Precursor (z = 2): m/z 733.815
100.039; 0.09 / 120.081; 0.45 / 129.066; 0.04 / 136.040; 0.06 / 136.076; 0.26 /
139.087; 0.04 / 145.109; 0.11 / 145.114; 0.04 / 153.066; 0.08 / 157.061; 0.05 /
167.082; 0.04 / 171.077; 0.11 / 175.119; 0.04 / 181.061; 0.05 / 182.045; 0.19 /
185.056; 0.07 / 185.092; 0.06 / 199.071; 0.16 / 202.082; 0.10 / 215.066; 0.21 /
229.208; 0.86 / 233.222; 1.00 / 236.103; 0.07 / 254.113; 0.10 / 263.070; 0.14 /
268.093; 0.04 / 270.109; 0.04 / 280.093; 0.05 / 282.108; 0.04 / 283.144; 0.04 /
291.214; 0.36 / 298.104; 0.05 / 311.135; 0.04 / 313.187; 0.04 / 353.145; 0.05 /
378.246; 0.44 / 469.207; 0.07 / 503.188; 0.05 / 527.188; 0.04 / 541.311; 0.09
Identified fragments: 291.214 [y1] | 378.246 [y2] | 541.311 [y3] | 100.039 [b1] | 215.066 [b2] | 298.104 [b3-CH4SO] | 120.081 [Imm-F] | 136.076 [Imm-Y] | 145.109 [tag ion]
Sequence: [Acetyl]-GDM[Oxidation]TNSDFYSK[iTRAQ4plex] (99%)
Mods: acetylation on the N-terminus, oxidation on M3 and an iTRAQ 4-plex tag on K11
Cleavages seen: 5 of 10
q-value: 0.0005
Protein: Plasma membrane calcium-transporting ATPase 2 (Atp2b2, Q9R0K7)
Protein's organism: Mus musculus
Neutral mass: 1465.615 Da

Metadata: The material is from Mus musculus. Striatal synaptosomes isolated by sucrose gradient, run briefly into SDS-PAGE, in-gel trypsin digestion, iTRAQ 4-plex labelling, high-pH reverse-phase fractionation (8 fractions), nano-LC-MS/MS on Q Exactive HF-X, data-dependent acquisition. Experimental condition: strain: 129S1 background; material: striatal synaptosomes; itraq channels: wild type and Igf2 enhancer knockout striatum pools. The peptides result from digestion with trypsin.